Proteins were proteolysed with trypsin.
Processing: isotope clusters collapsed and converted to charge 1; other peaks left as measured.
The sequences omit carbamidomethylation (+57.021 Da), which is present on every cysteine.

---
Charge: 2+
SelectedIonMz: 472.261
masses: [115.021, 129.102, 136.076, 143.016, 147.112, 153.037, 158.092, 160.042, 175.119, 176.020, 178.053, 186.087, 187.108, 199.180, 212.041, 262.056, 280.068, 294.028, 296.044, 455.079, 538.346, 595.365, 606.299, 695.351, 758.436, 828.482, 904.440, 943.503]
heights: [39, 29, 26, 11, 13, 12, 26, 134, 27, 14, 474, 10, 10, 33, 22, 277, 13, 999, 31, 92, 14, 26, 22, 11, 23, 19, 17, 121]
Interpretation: NAYGHIIR, probability 90%
Calculated monoisotopic mass: 942.5035 Da; Backbone bonds with an ion: 4 of 7; Residues whose order the peaks leave open: N1-A2, H5-I7
Assignments:
175.119  y1
158.092  a2
595.365  y5
136.076  immonium Y
758.436  y6
538.346  y4
186.087  b2